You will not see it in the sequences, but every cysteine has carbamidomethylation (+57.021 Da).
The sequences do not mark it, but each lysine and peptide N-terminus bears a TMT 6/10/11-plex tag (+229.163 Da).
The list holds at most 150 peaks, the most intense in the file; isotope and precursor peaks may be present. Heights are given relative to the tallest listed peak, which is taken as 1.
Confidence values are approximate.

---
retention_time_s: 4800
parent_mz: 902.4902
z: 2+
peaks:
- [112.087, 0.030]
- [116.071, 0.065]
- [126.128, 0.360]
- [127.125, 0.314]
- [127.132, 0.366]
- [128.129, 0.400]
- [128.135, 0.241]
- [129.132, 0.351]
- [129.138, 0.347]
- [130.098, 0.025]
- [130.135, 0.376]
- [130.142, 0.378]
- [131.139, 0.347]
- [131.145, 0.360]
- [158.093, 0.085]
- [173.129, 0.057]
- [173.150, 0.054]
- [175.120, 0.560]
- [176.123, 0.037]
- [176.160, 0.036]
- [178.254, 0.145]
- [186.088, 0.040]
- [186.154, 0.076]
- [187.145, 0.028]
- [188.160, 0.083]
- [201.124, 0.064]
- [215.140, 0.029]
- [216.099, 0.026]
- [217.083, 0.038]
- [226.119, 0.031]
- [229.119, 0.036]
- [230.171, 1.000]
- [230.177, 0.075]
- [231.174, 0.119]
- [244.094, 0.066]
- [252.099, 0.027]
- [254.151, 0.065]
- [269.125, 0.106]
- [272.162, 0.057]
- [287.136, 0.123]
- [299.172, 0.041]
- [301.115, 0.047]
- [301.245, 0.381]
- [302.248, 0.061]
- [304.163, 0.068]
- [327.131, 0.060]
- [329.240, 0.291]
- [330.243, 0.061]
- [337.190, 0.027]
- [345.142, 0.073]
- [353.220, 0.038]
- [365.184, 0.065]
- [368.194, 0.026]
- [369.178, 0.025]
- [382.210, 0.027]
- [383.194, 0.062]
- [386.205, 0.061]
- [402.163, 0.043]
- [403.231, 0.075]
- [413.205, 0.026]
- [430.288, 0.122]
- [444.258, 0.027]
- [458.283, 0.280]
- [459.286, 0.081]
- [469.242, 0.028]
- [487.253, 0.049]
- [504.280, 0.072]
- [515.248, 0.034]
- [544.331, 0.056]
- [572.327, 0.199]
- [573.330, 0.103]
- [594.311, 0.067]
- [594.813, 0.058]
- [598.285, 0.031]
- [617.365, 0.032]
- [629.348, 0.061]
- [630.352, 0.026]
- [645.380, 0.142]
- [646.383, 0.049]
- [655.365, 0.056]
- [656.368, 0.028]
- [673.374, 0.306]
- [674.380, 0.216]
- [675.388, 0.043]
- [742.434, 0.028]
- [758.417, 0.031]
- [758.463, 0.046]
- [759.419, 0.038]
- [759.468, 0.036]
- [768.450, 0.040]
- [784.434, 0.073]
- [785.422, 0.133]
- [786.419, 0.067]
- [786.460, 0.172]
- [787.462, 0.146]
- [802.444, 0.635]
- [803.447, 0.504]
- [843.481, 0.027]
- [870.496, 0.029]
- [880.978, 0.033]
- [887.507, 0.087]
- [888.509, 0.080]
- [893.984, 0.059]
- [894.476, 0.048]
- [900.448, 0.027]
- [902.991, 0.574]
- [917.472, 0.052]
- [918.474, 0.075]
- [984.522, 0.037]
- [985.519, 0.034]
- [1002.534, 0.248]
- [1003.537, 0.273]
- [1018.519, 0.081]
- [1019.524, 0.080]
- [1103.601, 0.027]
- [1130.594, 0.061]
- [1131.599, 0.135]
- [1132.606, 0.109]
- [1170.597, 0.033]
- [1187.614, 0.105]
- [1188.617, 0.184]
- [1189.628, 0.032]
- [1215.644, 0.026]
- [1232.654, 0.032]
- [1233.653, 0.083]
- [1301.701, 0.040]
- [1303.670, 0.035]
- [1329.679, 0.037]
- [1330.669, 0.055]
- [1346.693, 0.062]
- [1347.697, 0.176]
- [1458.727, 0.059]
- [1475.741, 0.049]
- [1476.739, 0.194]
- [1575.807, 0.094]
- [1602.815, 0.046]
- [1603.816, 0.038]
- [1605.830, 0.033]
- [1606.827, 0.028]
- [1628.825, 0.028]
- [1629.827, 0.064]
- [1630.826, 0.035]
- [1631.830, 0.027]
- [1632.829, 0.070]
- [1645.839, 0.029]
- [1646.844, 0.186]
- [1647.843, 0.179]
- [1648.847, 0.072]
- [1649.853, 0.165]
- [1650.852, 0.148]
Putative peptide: VENTLTDQGLTVER 0.99
PTMs: only the fixed ones
Molecular formula: C73[13C]4H131N20[15N]O28
Precursor mass error: +4.5 ppm
Intensity explained: 74%
Backbone bonds with an ion: 13 of 13
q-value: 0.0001
Source protein: Glycoside hydrolase family 18 (Dhaf_4489, B8FWJ2)
Position in protein: 131-144
Observed mass: 1802.966 Da
Peak assignments: y1 (175.120), y2 (304.163), y3 (403.231), y4 (504.280), y5 (617.365), y7 (802.444), y8 (917.472), y9 (1018.519), y10 (1131.599), y11 (1232.654), y12 (1346.693), y13 (1475.741), b1 (329.240), b2 (458.283), b3 (572.327), b4 (673.374), b5 (786.460), b6 (887.507), b7 (1002.534), b8 (1130.594), b9 (1187.614), y1-NH3 (158.093), y2-NH3 (287.136), y3-NH3 (386.205), y4-NH3 (487.253), y7-H2O (784.434), y7-NH3 (785.422), y8-NH3 (900.448), y12-NH3 (1329.679), b4-H2O (655.365), b5-H2O (768.450), b7-H2O (984.522), b9-NH3 (1170.597), a1 (301.245), a2 (430.288), a3 (544.331), a4 (645.380), a5 (758.463), p-NH3²⁺ (893.984), internal TV-CO (173.129), internal QG (186.088), internal TL-CO (187.145), internal TV (201.124), internal TL (215.140), internal NT (216.099), internal TD (217.083), internal VE (229.119), internal EN (244.094), internal GLT-H2O (254.151), internal GLT (272.162), internal QGL (299.172), internal DQG (301.115), internal ENT-H2O (327.131), internal ENT (345.142), internal TDQG (402.163), immonium R-NH3 (112.087), cleaved tag (230.171), tag reporter (126.128), tag reporter (127.125), tag reporter (127.132), tag reporter (128.129), tag reporter (128.135), tag reporter (129.132), tag reporter (129.138), tag reporter (130.135), tag reporter (130.142), tag reporter (131.139), tag reporter (131.145), y1 iso1 (176.123), cleaved tag iso1 (231.174), a1 iso1 (302.248), b1 iso1 (330.243), b2 iso1 (459.286), b3 iso1 (573.330), a4 iso1 (646.383), b4-H2O iso1 (656.368), b4 iso1 (674.380), b4 iso2 (675.388), a5 iso1 (759.468), b5 iso1 (787.462), y7 iso1 (803.447), b6 iso1 (888.509), b7-H2O iso1 (985.519), b7 iso1 (1003.537), y9 iso1 (1019.524), y10 iso1 (1132.606)

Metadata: Source organism: Desulfitobacterium hafniense DCB-2. Recorded for this sample: strain: DCB-2; material: cells; extract: OFF-Gel peptide fraction; fraction: 01. The proteins had been digested by trypsin. Instrument = Orbitrap Fusion Lumos; fragmentation = HCD.